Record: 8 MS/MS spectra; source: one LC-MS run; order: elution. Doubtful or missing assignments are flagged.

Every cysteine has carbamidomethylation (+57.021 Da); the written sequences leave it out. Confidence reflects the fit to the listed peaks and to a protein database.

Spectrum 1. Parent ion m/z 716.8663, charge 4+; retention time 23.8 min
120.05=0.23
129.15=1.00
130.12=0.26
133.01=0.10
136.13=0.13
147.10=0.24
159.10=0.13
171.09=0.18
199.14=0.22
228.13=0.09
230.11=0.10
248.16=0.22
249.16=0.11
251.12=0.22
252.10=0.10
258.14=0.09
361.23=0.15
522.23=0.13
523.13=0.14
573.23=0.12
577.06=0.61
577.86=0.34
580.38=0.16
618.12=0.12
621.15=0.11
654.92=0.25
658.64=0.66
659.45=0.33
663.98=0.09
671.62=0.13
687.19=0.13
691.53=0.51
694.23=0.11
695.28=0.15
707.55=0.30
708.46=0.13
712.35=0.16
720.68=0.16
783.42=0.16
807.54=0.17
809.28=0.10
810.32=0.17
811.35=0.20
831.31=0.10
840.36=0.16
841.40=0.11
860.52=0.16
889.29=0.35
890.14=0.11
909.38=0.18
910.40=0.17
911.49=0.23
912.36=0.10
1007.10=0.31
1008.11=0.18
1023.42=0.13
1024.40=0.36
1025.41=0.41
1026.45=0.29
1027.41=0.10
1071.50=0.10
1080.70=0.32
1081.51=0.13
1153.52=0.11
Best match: TPSSAFIFGSTDKSEPGKDAGPLANLQK as its M+1 isotope
Probability correct: 0.90
Other candidates: none
Assigned peaks:
120.05=0.23 = immonium F
129.15=1.00 = y1-H2O+
130.12=0.26 = n/a
133.01=0.10 = n/a
136.13=0.13 = n/a
147.10=0.24 = y1+
159.10=0.13 = n/a
171.09=0.18 = a2+
199.14=0.22 = b2+
228.13=0.09 = n/a
230.11=0.10 = n/a
248.16=0.22 = n/a
249.16=0.11 = n/a
251.12=0.22 = n/a
252.10=0.10 = n/a
258.14=0.09 = a3+ or y2-NH3+
361.23=0.15 = n/a
522.23=0.13 = n/a
523.13=0.14 = n/a
573.23=0.12 = y5+
577.06=0.61 = n/a
577.86=0.34 = n/a
580.38=0.16 = n/a
618.12=0.12 = n/a
621.15=0.11 = n/a
654.92=0.25 = y13++
658.64=0.66 = n/a
659.45=0.33 = n/a
663.98=0.09 = n/a
671.62=0.13 = n/a
687.19=0.13 = n/a
691.53=0.51 = n/a
694.23=0.11 = n/a
695.28=0.15 = n/a
707.55=0.30 = n/a
708.46=0.13 = n/a
712.35=0.16 = prec-H2O++++
720.68=0.16 = n/a
783.42=0.16 = y7+
807.54=0.17 = y23+++
809.28=0.10 = n/a
810.32=0.17 = n/a
811.35=0.20 = n/a
831.31=0.10 = y24+++
840.36=0.16 = y8+
841.40=0.11 = n/a
860.52=0.16 = n/a
889.29=0.35 = y26+++
890.14=0.11 = n/a
909.38=0.18 = n/a
910.40=0.17 = n/a
911.49=0.23 = y9+
912.36=0.10 = y9+ iso1
1007.10=0.31 = y20++
1008.11=0.18 = n/a
1023.42=0.13 = n/a
1024.40=0.36 = n/a
1025.41=0.41 = n/a
1026.45=0.29 = n/a
1027.41=0.10 = n/a
1071.50=0.10 = n/a
1080.70=0.32 = y21++
1081.51=0.13 = n/a
1153.52=0.11 = n/a

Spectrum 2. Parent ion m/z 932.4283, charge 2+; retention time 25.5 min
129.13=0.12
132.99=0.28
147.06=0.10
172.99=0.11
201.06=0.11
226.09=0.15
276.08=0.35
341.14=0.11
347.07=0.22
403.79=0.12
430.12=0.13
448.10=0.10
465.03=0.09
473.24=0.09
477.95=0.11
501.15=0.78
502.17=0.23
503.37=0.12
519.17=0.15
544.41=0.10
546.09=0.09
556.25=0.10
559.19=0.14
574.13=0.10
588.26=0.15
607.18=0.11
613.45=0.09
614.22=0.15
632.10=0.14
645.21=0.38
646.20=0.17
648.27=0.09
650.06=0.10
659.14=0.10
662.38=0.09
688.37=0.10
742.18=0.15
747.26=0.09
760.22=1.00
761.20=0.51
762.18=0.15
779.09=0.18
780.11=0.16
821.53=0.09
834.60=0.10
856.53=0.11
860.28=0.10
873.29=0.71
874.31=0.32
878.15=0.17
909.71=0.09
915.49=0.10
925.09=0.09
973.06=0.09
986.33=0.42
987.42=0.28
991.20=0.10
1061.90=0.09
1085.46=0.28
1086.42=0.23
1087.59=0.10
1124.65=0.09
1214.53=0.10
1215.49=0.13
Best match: TACDAMEVLLN[Deamidated]GSPQEK
Probability correct: 0.95
Other candidates: none
Assigned peaks:
129.13=0.12 = n/a
132.99=0.28 = n/a
147.06=0.10 = y1+
172.99=0.11 = b2+
201.06=0.11 = n/a
226.09=0.15 = n/a
276.08=0.35 = y2+
341.14=0.11 = n/a
347.07=0.22 = n/a
403.79=0.12 = n/a
430.12=0.13 = b4-H2O+
448.10=0.10 = b4+
465.03=0.09 = n/a
473.24=0.09 = n/a
477.95=0.11 = n/a
501.15=0.78 = y4+
502.17=0.23 = y4+ iso1
503.37=0.12 = n/a
519.17=0.15 = b5+
544.41=0.10 = n/a
546.09=0.09 = n/a
556.25=0.10 = n/a
559.19=0.14 = n/a
574.13=0.10 = n/a
588.26=0.15 = y5+
607.18=0.11 = n/a
613.45=0.09 = n/a
614.22=0.15 = n/a
632.10=0.14 = b6-H2O+
645.21=0.38 = y6+
646.20=0.17 = y6+ iso1
648.27=0.09 = n/a
650.06=0.10 = b6+
659.14=0.10 = n/a
662.38=0.09 = n/a
688.37=0.10 = n/a
742.18=0.15 = y7-H2O+
747.26=0.09 = n/a
760.22=1.00 = y7+
761.20=0.51 = y7+ iso1
762.18=0.15 = n/a
779.09=0.18 = b7+
780.11=0.16 = n/a
821.53=0.09 = n/a
834.60=0.10 = n/a
856.53=0.11 = n/a
860.28=0.10 = b8-H2O+
873.29=0.71 = y8+
874.31=0.32 = y8+ iso1
878.15=0.17 = b8+
909.71=0.09 = n/a
915.49=0.10 = n/a
925.09=0.09 = n/a
973.06=0.09 = n/a
986.33=0.42 = y9+
987.42=0.28 = y9+ iso1
991.20=0.10 = b9+
1061.90=0.09 = n/a
1085.46=0.28 = y10+
1086.42=0.23 = n/a
1087.59=0.10 = n/a
1124.65=0.09 = n/a
1214.53=0.10 = y11+
1215.49=0.13 = n/a

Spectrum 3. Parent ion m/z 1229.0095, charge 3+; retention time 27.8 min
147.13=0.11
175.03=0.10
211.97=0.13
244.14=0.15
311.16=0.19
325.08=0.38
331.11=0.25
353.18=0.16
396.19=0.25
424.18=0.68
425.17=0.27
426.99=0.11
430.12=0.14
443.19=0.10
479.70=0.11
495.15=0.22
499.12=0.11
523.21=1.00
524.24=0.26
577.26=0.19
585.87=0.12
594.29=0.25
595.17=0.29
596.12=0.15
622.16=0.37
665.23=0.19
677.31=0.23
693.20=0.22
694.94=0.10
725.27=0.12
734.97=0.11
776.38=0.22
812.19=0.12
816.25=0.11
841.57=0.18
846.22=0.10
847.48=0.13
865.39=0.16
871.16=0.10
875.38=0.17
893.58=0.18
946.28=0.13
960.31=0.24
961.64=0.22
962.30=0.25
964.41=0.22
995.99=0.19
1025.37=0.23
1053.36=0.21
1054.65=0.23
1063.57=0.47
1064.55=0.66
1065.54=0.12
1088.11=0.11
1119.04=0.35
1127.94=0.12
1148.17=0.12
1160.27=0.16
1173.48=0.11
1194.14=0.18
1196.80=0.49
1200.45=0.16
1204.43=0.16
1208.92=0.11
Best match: VPNLVVATVAPQLQQPPLQQHQQQQTSPVVVSPK as its M+1 isotope
Probability correct: 0.25
Other candidates: VPNLVVATVAPQLQQPPLQQHQQQQ[Deamidated]TSPVVVSPK - 0.10; VPNLVVATVAPQLQQ[Deamidated]PPLQQHQQQQTSPVVVSPK - 0.10; VPNLVVATVAPQLQQPPLQQHQQQ[Deamidated]QTSPVVVSPK - 0.10; anything else - 0.45
Assigned peaks for the leading candidate:
147.13=0.11 = y1+
175.03=0.10 = n/a
211.97=0.13 = n/a
244.14=0.15 = y2+
311.16=0.19 = b3+
325.08=0.38 = n/a
331.11=0.25 = y3+
353.18=0.16 = n/a
396.19=0.25 = n/a
424.18=0.68 = b4+
425.17=0.27 = b4+ iso1
426.99=0.11 = n/a
430.12=0.14 = y4+
443.19=0.10 = n/a
479.70=0.11 = n/a
495.15=0.22 = n/a
499.12=0.11 = n/a
523.21=1.00 = b5+
524.24=0.26 = b5+ iso1
577.26=0.19 = n/a
585.87=0.12 = n/a
594.29=0.25 = a6+
595.17=0.29 = n/a
596.12=0.15 = n/a
622.16=0.37 = b6+
665.23=0.19 = n/a
677.31=0.23 = n/a
693.20=0.22 = n/a
694.94=0.10 = n/a
725.27=0.12 = y7+
734.97=0.11 = n/a
776.38=0.22 = b8-H2O+
812.19=0.12 = n/a
816.25=0.11 = n/a
841.57=0.18 = n/a
846.22=0.10 = n/a
847.48=0.13 = n/a
865.39=0.16 = a9+
871.16=0.10 = n/a
875.38=0.17 = b9-H2O+ or y23+++
893.58=0.18 = n/a
946.28=0.13 = n/a
960.31=0.24 = n/a
961.64=0.22 = n/a
962.30=0.25 = n/a
964.41=0.22 = b10+
995.99=0.19 = n/a
1025.37=0.23 = n/a
1053.36=0.21 = n/a
1054.65=0.23 = y29+++ or y19-H2O++
1063.57=0.47 = y19++
1064.55=0.66 = n/a
1065.54=0.12 = n/a
1088.11=0.11 = n/a
1119.04=0.35 = n/a
1127.94=0.12 = y20++
1148.17=0.12 = n/a
1160.27=0.16 = n/a
1173.48=0.11 = n/a
1194.14=0.18 = b22++
1196.80=0.49 = n/a
1200.45=0.16 = n/a
1204.43=0.16 = n/a
1208.92=0.11 = n/a

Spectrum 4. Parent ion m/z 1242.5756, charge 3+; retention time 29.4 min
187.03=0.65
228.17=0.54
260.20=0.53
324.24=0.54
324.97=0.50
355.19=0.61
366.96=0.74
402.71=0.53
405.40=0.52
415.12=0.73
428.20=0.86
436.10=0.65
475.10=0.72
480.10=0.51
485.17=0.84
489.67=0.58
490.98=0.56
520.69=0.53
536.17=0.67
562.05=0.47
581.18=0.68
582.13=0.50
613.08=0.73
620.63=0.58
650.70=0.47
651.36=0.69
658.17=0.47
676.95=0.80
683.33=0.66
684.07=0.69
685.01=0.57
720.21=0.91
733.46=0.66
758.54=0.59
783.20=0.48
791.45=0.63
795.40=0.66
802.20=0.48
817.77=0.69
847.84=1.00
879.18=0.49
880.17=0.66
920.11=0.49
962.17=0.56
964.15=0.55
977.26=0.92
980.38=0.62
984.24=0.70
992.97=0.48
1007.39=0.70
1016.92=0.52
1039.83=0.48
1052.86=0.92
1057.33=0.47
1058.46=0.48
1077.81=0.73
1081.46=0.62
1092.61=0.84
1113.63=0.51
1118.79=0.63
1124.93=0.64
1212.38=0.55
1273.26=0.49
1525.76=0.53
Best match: QGGATIAPPPSLQEMSIDSGCEATNTMPYSASSVAAK as its M+1 isotope
Probability correct: 0.45
Other candidates: anything else - 0.55
Assigned peaks:
187.03=0.65 = n/a
228.17=0.54 = n/a
260.20=0.53 = n/a
324.24=0.54 = n/a
324.97=0.50 = n/a
355.19=0.61 = n/a
366.96=0.74 = n/a
402.71=0.53 = n/a
405.40=0.52 = n/a
415.12=0.73 = b5+
428.20=0.86 = n/a
436.10=0.65 = n/a
475.10=0.72 = y5+
480.10=0.51 = n/a
485.17=0.84 = n/a
489.67=0.58 = n/a
490.98=0.56 = n/a
520.69=0.53 = n/a
536.17=0.67 = n/a
562.05=0.47 = y6+
581.18=0.68 = n/a
582.13=0.50 = n/a
613.08=0.73 = n/a
620.63=0.58 = n/a
650.70=0.47 = n/a
651.36=0.69 = n/a
658.17=0.47 = n/a
676.95=0.80 = n/a
683.33=0.66 = n/a
684.07=0.69 = n/a
685.01=0.57 = n/a
720.21=0.91 = y8+
733.46=0.66 = n/a
758.54=0.59 = n/a
783.20=0.48 = n/a
791.45=0.63 = n/a
795.40=0.66 = n/a
802.20=0.48 = n/a
817.77=0.69 = n/a
847.84=1.00 = n/a
879.18=0.49 = n/a
880.17=0.66 = n/a
920.11=0.49 = n/a
962.17=0.56 = n/a
964.15=0.55 = n/a
977.26=0.92 = b11+
980.38=0.62 = y10+
984.24=0.70 = n/a
992.97=0.48 = n/a
1007.39=0.70 = n/a
1016.92=0.52 = n/a
1039.83=0.48 = n/a
1052.86=0.92 = n/a
1057.33=0.47 = n/a
1058.46=0.48 = n/a
1077.81=0.73 = n/a
1081.46=0.62 = n/a
1092.61=0.84 = n/a
1113.63=0.51 = n/a
1118.79=0.63 = n/a
1124.93=0.64 = n/a
1212.38=0.55 = y12+
1273.26=0.49 = n/a
1525.76=0.53 = n/a

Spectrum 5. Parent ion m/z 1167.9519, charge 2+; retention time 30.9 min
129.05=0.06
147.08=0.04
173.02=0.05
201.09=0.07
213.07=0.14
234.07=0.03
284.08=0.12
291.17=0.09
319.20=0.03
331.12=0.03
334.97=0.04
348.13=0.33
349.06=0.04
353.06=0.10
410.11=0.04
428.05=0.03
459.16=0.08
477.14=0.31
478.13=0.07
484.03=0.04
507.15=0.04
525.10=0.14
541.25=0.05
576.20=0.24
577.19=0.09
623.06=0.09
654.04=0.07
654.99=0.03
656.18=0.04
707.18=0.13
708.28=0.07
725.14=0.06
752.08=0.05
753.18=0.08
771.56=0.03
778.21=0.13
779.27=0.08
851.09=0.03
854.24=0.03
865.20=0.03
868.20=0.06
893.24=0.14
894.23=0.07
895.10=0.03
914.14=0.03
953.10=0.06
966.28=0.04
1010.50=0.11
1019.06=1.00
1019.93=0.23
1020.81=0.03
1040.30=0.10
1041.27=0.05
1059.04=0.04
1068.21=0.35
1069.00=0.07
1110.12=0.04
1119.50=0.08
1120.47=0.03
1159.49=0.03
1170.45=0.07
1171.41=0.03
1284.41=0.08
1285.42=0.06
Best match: AEPDAS[Phospho]GDEVDEFDAMVEGGSK
Probability correct: 0.95
Other candidates: none
Assigned peaks:
129.05=0.06 = y1-H2O+
147.08=0.04 = y1+
173.02=0.05 = a2+
201.09=0.07 = b2+
213.07=0.14 = n/a
234.07=0.03 = y2+
284.08=0.12 = n/a
291.17=0.09 = y3+
319.20=0.03 = n/a
331.12=0.03 = y4-NH3+
334.97=0.04 = n/a
348.13=0.33 = y4+
349.06=0.04 = n/a
353.06=0.10 = n/a
410.11=0.04 = n/a
428.05=0.03 = n/a
459.16=0.08 = y5-H2O+
477.14=0.31 = y5+
478.13=0.07 = y5+ iso1
484.03=0.04 = b5+
507.15=0.04 = n/a
525.10=0.14 = n/a
541.25=0.05 = n/a
576.20=0.24 = y6+
577.19=0.09 = y6+ iso1
623.06=0.09 = a6+
654.04=0.07 = n/a
654.99=0.03 = n/a
656.18=0.04 = n/a
707.18=0.13 = y7+
708.28=0.07 = n/a
725.14=0.06 = b8-H3PO4+
752.08=0.05 = n/a
753.18=0.08 = n/a
771.56=0.03 = n/a
778.21=0.13 = y8+
779.27=0.08 = y8+ iso1
851.09=0.03 = n/a
854.24=0.03 = b9-H3PO4+
865.20=0.03 = n/a
868.20=0.06 = n/a
893.24=0.14 = y9+
894.23=0.07 = y9+ iso1
895.10=0.03 = n/a
914.14=0.03 = n/a
953.10=0.06 = n/a
966.28=0.04 = n/a
1010.50=0.11 = y19-H2O++
1019.06=1.00 = y20-H3PO4++ or y19++
1019.93=0.23 = n/a
1020.81=0.03 = n/a
1040.30=0.10 = y10+
1041.27=0.05 = y10+ iso1
1059.04=0.04 = n/a
1068.21=0.35 = b11-H3PO4+ or y20++
1069.00=0.07 = n/a
1110.12=0.04 = n/a
1119.50=0.08 = n/a
1120.47=0.03 = n/a
1159.49=0.03 = n/a
1170.45=0.07 = n/a
1171.41=0.03 = n/a
1284.41=0.08 = y12+
1285.42=0.06 = y12+ iso1

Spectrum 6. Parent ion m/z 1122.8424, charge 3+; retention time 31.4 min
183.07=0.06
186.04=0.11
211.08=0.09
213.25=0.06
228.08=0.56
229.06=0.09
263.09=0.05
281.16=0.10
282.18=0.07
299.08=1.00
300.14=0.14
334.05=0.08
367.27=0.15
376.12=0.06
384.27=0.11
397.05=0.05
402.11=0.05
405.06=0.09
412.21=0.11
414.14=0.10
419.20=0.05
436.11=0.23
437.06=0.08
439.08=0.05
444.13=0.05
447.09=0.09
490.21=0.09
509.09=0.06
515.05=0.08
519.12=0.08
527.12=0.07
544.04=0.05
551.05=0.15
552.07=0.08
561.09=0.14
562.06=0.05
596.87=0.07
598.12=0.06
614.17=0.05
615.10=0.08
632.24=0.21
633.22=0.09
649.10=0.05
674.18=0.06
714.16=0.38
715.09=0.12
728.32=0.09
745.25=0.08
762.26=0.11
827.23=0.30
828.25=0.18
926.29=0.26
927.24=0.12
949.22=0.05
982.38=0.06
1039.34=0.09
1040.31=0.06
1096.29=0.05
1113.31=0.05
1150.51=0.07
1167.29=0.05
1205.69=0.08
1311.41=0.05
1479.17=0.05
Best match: INAIDFAPN[Deamidated]GEHLISCSEDDQIVIYDCEK
Probability correct: 0.95
Other candidates: none
Assigned peaks:
183.07=0.06 = n/a
186.04=0.11 = n/a
211.08=0.09 = b2-NH3+
213.25=0.06 = n/a
228.08=0.56 = b2+
229.06=0.09 = n/a
263.09=0.05 = n/a
281.16=0.10 = b3-H2O+
282.18=0.07 = n/a
299.08=1.00 = b3+
300.14=0.14 = n/a
334.05=0.08 = n/a
367.27=0.15 = n/a
376.12=0.06 = n/a
384.27=0.11 = n/a
397.05=0.05 = n/a
402.11=0.05 = n/a
405.06=0.09 = n/a
412.21=0.11 = b4+
414.14=0.10 = y6++
419.20=0.05 = n/a
436.11=0.23 = y3+
437.06=0.08 = y3+ iso1
439.08=0.05 = n/a
444.13=0.05 = n/a
447.09=0.09 = n/a
490.21=0.09 = n/a
509.09=0.06 = b5-H2O+
515.05=0.08 = n/a
519.12=0.08 = n/a
527.12=0.07 = b5+
544.04=0.05 = n/a
551.05=0.15 = y4+
552.07=0.08 = n/a
561.09=0.14 = n/a
562.06=0.05 = n/a
596.87=0.07 = n/a
598.12=0.06 = n/a
614.17=0.05 = n/a
615.10=0.08 = n/a
632.24=0.21 = n/a
633.22=0.09 = n/a
649.10=0.05 = n/a
674.18=0.06 = b6+
714.16=0.38 = y5+
715.09=0.12 = y5+ iso1
728.32=0.09 = b7-NH3+
745.25=0.08 = b7+
762.26=0.11 = n/a
827.23=0.30 = y6+
828.25=0.18 = y6+ iso1
926.29=0.26 = y7+
927.24=0.12 = y7+ iso1
949.22=0.05 = n/a
982.38=0.06 = n/a
1039.34=0.09 = y8+
1040.31=0.06 = y8+ iso1
1096.29=0.05 = n/a
1113.31=0.05 = n/a
1150.51=0.07 = y9-NH3+
1167.29=0.05 = n/a
1205.69=0.08 = y20++
1311.41=0.05 = y22++
1479.17=0.05 = n/a

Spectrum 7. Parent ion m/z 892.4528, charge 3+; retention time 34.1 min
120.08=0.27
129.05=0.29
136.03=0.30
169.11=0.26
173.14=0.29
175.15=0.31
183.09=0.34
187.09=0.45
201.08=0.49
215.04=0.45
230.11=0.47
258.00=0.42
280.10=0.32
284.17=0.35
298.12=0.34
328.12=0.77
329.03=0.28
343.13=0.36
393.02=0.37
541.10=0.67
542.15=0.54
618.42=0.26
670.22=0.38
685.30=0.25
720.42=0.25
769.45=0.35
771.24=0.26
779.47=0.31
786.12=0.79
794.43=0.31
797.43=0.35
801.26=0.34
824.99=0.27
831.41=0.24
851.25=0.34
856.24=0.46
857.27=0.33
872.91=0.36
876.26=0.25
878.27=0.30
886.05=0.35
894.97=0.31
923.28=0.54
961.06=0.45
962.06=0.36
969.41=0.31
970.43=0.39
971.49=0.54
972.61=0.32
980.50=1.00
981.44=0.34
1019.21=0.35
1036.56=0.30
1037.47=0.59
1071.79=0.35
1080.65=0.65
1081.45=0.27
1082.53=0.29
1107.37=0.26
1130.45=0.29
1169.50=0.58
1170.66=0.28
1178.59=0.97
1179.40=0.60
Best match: AELLMALHDLEVQ[Deamidated]EIISIDPCHK
Probability correct: 0.90
Other candidates: none
Assigned peaks:
120.08=0.27 = n/a
129.05=0.29 = y1-H2O+
136.03=0.30 = n/a
169.11=0.26 = n/a
173.14=0.29 = a2+
175.15=0.31 = n/a
183.09=0.34 = n/a
187.09=0.45 = n/a
201.08=0.49 = b2+
215.04=0.45 = n/a
230.11=0.47 = n/a
258.00=0.42 = n/a
280.10=0.32 = n/a
284.17=0.35 = y2+
298.12=0.34 = n/a
328.12=0.77 = n/a
329.03=0.28 = n/a
343.13=0.36 = n/a
393.02=0.37 = n/a
541.10=0.67 = y4+
542.15=0.54 = n/a
618.42=0.26 = n/a
670.22=0.38 = n/a
685.30=0.25 = n/a
720.42=0.25 = y12++
769.45=0.35 = y6+
771.24=0.26 = n/a
779.47=0.31 = n/a
786.12=0.79 = n/a
794.43=0.31 = n/a
797.43=0.35 = b14++
801.26=0.34 = n/a
824.99=0.27 = n/a
831.41=0.24 = n/a
851.25=0.34 = n/a
856.24=0.46 = y7+
857.27=0.33 = y7+ iso1
872.91=0.36 = n/a
876.26=0.25 = n/a
878.27=0.30 = n/a
886.05=0.35 = n/a
894.97=0.31 = n/a
923.28=0.54 = n/a
961.06=0.45 = n/a
962.06=0.36 = n/a
969.41=0.31 = y8+
970.43=0.39 = n/a
971.49=0.54 = n/a
972.61=0.32 = n/a
980.50=1.00 = n/a
981.44=0.34 = n/a
1019.21=0.35 = n/a
1036.56=0.30 = n/a
1037.47=0.59 = n/a
1071.79=0.35 = n/a
1080.65=0.65 = n/a
1081.45=0.27 = n/a
1082.53=0.29 = y9+
1107.37=0.26 = b10+ or b20-H2O++
1130.45=0.29 = n/a
1169.50=0.58 = n/a
1170.66=0.28 = n/a
1178.59=0.97 = n/a
1179.40=0.60 = n/a

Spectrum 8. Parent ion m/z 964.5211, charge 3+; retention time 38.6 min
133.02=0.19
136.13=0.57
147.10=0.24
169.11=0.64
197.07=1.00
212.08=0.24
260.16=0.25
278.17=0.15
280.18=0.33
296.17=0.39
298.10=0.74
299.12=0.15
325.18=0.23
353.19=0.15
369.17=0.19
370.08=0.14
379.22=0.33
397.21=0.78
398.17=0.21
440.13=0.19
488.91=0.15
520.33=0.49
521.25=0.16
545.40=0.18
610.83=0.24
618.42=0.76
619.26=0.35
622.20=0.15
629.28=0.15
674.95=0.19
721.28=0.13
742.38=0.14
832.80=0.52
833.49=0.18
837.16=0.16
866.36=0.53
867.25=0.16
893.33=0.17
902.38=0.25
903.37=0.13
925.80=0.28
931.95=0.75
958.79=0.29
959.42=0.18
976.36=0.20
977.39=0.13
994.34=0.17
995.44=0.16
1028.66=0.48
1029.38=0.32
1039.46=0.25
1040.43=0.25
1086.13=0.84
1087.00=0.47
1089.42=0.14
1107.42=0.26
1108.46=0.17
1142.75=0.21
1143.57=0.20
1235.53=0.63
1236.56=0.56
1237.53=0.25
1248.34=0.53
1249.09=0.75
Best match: VPVTPNLN[Deamidated]GTILCYLPVHCIQQLLK
Probability correct: 0.95
Other candidates: none
Assigned peaks:
133.02=0.19 = n/a
136.13=0.57 = immonium Y
147.10=0.24 = y1+
169.11=0.64 = a2+
197.07=1.00 = b2+
212.08=0.24 = n/a
260.16=0.25 = y2+
278.17=0.15 = b3-H2O+
280.18=0.33 = n/a
296.17=0.39 = b3+
298.10=0.74 = n/a
299.12=0.15 = n/a
325.18=0.23 = n/a
353.19=0.15 = n/a
369.17=0.19 = a4+
370.08=0.14 = n/a
379.22=0.33 = b4-H2O+
397.21=0.78 = b4+
398.17=0.21 = b4+ iso1
440.13=0.19 = n/a
488.91=0.15 = n/a
520.33=0.49 = y8++
521.25=0.16 = n/a
545.40=0.18 = n/a
610.83=0.24 = b12++
618.42=0.76 = y10++
619.26=0.35 = n/a
622.20=0.15 = n/a
629.28=0.15 = y5+
674.95=0.19 = y11++
721.28=0.13 = b7+
742.38=0.14 = y6+
832.80=0.52 = n/a
833.49=0.18 = n/a
837.16=0.16 = n/a
866.36=0.53 = y22+++
867.25=0.16 = n/a
893.33=0.17 = b9+ or y14++
902.38=0.25 = y7+
903.37=0.13 = y7+ iso1
925.80=0.28 = n/a
931.95=0.75 = n/a
958.79=0.29 = prec-H2O+++
959.42=0.18 = n/a
976.36=0.20 = n/a
977.39=0.13 = n/a
994.34=0.17 = b10+
995.44=0.16 = n/a
1028.66=0.48 = y17++
1029.38=0.32 = n/a
1039.46=0.25 = y8+
1040.43=0.25 = n/a
1086.13=0.84 = y18++
1087.00=0.47 = n/a
1089.42=0.14 = n/a
1107.42=0.26 = b11+
1108.46=0.17 = b11+ iso1
1142.75=0.21 = y19++
1143.57=0.20 = n/a
1235.53=0.63 = y10+
1236.56=0.56 = y10+ iso1
1237.53=0.25 = n/a
1248.34=0.53 = y21++
1249.09=0.75 = n/a

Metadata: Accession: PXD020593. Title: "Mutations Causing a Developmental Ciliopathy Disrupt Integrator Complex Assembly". Species listed for the study: Drosophila melanogaster and Homo sapiens. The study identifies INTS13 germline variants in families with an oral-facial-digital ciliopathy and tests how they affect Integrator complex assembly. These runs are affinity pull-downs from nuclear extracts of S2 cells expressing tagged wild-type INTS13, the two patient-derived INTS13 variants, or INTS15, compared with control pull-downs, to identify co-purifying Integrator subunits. Nuclear extracts, anti-FLAG agarose immunoprecipitation, S-Trap digestion with trypsin; nanoLC-MS/MS on C18 PepMap column, Orbitrap Fusion, positive mode top-speed DDA with ion-trap CID MS/MS, label free. Recorded for this sample: strain: S2. The peptides come from proteins digested with trypsin. Instrument of acquisition: Orbitrap Fusion. MS2 resolution: low (0.5 m/z tolerance).